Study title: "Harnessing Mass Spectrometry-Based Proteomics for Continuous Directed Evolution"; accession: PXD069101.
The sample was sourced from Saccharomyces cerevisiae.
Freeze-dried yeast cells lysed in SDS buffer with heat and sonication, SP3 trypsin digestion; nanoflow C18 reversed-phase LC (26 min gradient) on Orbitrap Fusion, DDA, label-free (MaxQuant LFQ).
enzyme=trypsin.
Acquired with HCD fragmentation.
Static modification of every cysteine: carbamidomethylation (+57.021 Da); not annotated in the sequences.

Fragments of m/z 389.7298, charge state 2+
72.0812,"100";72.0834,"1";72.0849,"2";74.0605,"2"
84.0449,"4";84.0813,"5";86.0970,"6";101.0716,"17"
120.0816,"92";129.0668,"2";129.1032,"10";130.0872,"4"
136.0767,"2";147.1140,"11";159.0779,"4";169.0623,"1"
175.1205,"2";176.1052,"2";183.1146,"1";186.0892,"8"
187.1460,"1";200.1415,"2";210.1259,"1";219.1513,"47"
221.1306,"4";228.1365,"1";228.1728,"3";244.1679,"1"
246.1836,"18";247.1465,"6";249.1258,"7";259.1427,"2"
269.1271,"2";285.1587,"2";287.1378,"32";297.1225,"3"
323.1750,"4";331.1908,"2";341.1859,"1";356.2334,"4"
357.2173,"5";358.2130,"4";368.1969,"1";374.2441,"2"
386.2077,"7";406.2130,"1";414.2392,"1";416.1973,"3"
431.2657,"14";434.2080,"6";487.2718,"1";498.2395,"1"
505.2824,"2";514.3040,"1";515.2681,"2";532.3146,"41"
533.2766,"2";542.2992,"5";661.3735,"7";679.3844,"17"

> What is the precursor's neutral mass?
By the relation M = (m/z − 1.00728) × 2, M is 777.445 Da.

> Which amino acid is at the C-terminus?
K (lysine).

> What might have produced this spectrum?
- VFTGQVK (99%)

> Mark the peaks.
147.11: y1
246.18: y2
374.24: y3
431.27: y4
532.31: y5
679.38: y6
247.15: b2
533.28: b5
129.10: y1-H2O
130.09: y1-NH3
228.17: y2-H2O
356.23: y3-H2O
357.22: y3-NH3
414.24: y4-NH3
514.30: y5-H2O
661.37: y6-H2O
331.19: y6-H2O++
515.27: b5-H2O
219.15: a2
505.28: a5
159.08: internal TG
186.09: internal GQ
200.14: internal QV-CO
221.13: internal FT-CO
228.14: internal QV
249.13: internal FT
269.13: internal TGQ-H2O
285.16: internal GQV
287.14: internal TGQ
386.21: internal TGQV
434.21: internal FTGQ
72.08: imm. V
74.06: imm. T
84.04: imm. Q-NH3
84.08: imm. K-NH3
101.07: imm. Q
120.08: imm. F